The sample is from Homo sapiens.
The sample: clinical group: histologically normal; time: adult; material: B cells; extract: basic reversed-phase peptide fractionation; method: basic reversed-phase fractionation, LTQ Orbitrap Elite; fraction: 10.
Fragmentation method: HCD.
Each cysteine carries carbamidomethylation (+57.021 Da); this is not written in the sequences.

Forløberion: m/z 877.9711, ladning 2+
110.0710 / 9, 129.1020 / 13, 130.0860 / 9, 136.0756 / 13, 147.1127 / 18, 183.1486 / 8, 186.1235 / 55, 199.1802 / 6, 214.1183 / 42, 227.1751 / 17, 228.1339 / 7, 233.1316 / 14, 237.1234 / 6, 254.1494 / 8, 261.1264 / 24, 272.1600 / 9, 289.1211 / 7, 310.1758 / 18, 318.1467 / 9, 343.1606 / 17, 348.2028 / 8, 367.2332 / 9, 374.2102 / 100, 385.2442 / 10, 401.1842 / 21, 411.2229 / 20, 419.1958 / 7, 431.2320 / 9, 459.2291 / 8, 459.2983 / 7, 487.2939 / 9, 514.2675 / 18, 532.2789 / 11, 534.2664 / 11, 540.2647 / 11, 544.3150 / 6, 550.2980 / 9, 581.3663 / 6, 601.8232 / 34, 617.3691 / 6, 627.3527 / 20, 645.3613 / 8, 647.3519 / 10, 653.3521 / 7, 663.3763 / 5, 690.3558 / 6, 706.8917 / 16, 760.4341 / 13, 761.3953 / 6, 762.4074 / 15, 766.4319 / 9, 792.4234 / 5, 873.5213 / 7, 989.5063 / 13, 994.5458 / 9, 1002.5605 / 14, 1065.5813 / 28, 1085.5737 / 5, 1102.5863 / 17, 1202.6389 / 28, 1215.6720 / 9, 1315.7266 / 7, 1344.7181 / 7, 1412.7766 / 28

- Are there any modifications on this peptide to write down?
  No.

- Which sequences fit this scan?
  1) NVEPIHADILLETYK - 99%

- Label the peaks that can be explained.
  imm(H) at 110.0710; y1-H2O at 129.1020; y1-NH3 at 130.0860; imm(Y) at 136.0756; y1 at 147.1127; a2 at 186.1235; int(IL-CO) at 199.1802; b2 at 214.1183; int(IL) at 227.1751; y2 at 310.1758; b3 at 343.1606; int(PIH) at 348.2028; y3 at 411.2229; int(PIHAD) at 534.2664; y4 at 540.2647; y10++ at 601.8232; int(PIHADI) at 647.3519; y5 at 653.3521; b6 at 690.3558; y12++ at 706.8917; b7 at 761.3953; y13-H2O++ at 762.4074; y6 at 766.4319; b9 at 989.5063; y8 at 994.5458; y9 at 1065.5813; b10 at 1102.5863; y10 at 1202.6389; b11 at 1215.6720; y11 at 1315.7266; b12 at 1344.7181; y12 at 1412.7766

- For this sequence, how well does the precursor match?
  Calculated m/z: 877.9698; error: +1.5 ppm.

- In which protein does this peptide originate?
  Receptor-type tyrosine-protein phosphatase C (PTPRC, P08575), residues 629 to 643.

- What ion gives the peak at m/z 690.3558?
  You are looking at b6 at m/z 690.3558, which corresponds to the first 6 residues (NVEPIH), charge 1+.

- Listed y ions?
  y1, y2, y3, y4, y5, y6, y8, y9, y10, y11 and y12.